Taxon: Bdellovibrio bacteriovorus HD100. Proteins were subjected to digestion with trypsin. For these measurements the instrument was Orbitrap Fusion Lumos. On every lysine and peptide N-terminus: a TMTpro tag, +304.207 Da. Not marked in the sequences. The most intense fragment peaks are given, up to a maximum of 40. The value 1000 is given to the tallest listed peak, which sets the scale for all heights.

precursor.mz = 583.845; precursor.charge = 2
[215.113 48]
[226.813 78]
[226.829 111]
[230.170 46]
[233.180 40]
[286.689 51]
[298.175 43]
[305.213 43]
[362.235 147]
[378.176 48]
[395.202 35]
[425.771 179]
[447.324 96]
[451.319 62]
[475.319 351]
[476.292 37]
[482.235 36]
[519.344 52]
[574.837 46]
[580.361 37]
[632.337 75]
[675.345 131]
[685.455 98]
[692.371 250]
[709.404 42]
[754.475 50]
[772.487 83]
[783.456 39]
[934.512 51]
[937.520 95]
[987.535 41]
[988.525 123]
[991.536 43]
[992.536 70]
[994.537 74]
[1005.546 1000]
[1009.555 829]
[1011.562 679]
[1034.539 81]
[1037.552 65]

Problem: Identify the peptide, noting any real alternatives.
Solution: GIPLSYGR
Confidence: high

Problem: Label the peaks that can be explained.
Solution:
ion	m/z
y(2)-NH3	215.11
int(PLS)	298.18
whole tag	305.21
b(1)	362.24
y(3)-NH3	378.18
y(3)	395.20
a(2)	447.32
b(2)	475.32
y(4)	482.24
precursor-H2O^2	574.84
y(6)-NH3	675.35
b(4)	685.46
y(6)	692.37
b(5)-H2O	754.48
b(5)	772.49

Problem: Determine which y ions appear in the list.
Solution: y3, y4 and y6.

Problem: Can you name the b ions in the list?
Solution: b1, b2, b4 and b5.